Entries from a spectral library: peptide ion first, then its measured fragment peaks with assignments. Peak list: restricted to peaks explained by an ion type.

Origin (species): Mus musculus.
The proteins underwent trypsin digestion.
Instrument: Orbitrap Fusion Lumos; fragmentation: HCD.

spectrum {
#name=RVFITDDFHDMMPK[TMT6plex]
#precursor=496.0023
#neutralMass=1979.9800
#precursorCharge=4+
# MZ;Abundance;label
120.081;114;b2-NH3++
228.182;29;a2
230.170;152;cleaved tag
237.168;178;y2++
253.093;201;internal HD
256.177;61;b2
257.139;17;internal FH-CO
285.135;53;internal FH
332.109;28;internal TDD
375.250;115;a3
376.276;495;y1
384.134;20;internal HDM
400.162;121;internal DFH
403.245;266;b3
473.328;1000;y2
488.334;124;a4
494.251;15;y6++
515.188;73;internal DDFH
516.329;175;b4
557.277;13;b9-H2O++
566.283;71;b9++
599.366;21;b5-H2O
604.369;43;y3
614.791;55;b10-H2O++
617.377;31;b5
623.796;486;b10++
715.376;13;b6-NH3
732.404;98;b6
735.409;42;y4
829.419;37;b7-H2O
830.408;42;b7-NH3
847.430;583;b7
850.436;66;y5
966.503;49;a8
976.488;21;b8-H2O
994.498;418;b8
}
Est. probability: 99%

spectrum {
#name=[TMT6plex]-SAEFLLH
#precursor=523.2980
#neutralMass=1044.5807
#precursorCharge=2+
# MZ;Abundance;label
120.081;65;immonium F
156.077;700;y1
230.170;53;cleaved tag
251.150;42;y2-H2O
269.161;89;y2
289.207;11;a1
317.202;48;b1
360.245;27;a2
388.240;63;b2
489.287;76;a3
517.282;624;b3
636.356;223;a4
646.339;13;b4-H2O
664.351;1000;b4
749.439;179;a5
777.434;506;b5
862.523;31;a6
890.518;64;b6
}
Est. probability: 99%

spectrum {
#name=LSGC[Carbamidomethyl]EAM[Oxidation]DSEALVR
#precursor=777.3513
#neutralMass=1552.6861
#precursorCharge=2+
# MZ;Abundance;label
133.043;207;immonium C(cam)
158.092;25;y1-NH3
173.128;103;a2
175.119;257;y1
183.113;36;b2-H2O
190.064;39;internal GC[Carbamidomethyl]-CO
201.123;97;b2
218.059;142;internal GC[Carbamidomethyl]
240.134;81;b3-H2O
257.161;54;y2-NH3
262.086;50;internal C[Carbamidomethyl]E-CO
274.188;120;y2
287.081;27;internal SGC[Carbamidomethyl]-H2O
288.119;39;internal SEA
290.081;107;internal C[Carbamidomethyl]E
305.091;113;internal SGC[Carbamidomethyl]
347.102;59;internal GC[Carbamidomethyl]E
361.118;69;internal C[Carbamidomethyl]EA
370.245;27;y3-NH3
387.272;96;y3
403.146;30;internal DSEA
434.134;46;internal SGC[Carbamidomethyl]E
458.309;280;y4
587.351;130;y5
656.372;25;y6-H2O
674.383;750;y6
771.400;49;y7-H2O
772.385;30;y7-NH3
789.410;524;y7
872.447;597;y8-CH4SO
936.445;202;y8
943.484;1000;y9-CH4SO
1007.482;268;y9
1072.526;553;y10-CH4SO
1118.512;45;y10-H2O
1136.524;116;y10
1232.556;94;y11-CH4SO
1289.578;264;y12-CH4SO
1353.574;35;y12
1376.610;157;y13-CH4SO
1440.604;25;y13
}
Est. probability: 99%